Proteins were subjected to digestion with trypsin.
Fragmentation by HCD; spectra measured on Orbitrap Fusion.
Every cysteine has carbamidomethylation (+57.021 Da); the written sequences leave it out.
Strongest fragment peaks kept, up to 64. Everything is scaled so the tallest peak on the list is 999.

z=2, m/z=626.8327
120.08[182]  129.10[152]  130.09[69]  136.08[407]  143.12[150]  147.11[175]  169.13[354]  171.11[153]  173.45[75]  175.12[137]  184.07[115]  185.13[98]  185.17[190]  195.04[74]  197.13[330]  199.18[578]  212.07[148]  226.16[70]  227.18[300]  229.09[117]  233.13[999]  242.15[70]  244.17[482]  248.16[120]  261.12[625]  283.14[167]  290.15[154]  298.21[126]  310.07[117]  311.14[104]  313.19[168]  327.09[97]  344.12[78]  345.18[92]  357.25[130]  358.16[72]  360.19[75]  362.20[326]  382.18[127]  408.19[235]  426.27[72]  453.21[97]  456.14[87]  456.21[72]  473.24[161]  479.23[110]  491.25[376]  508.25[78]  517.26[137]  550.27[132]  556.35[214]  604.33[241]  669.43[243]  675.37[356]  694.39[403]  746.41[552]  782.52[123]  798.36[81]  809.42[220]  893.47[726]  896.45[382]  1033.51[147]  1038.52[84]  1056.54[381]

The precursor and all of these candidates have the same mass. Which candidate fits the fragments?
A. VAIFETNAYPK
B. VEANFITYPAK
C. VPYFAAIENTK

Answer: C

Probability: 0.99
Explained peaks: [(893.47, "y8+"), (746.41, "y7+"), (136.08, "imm Y"), (1056.54, "y9+"), (491.25, "y4+"), (675.37, "y6+"), (169.13, "a2+"), (197.13, "b2+"), (362.20, "y3+"), (604.33, "y5+"), (408.19, "int PYF"), (120.08, "imm F"), (147.11, "y1+"), (473.24, "y4-H2O+"), (290.15, "int FAA"), (129.10, "y1-H2O+"), (550.27, "int PYFAA"), (382.18, "int YFA"), (248.16, "y2+"), (479.23, "int PYFA"), (453.21, "int YFAA"), (345.18, "y3-NH3+"), (1038.52, "y9-H2O+"), (360.19, "b3+"), (130.09, "y1-NH3+")]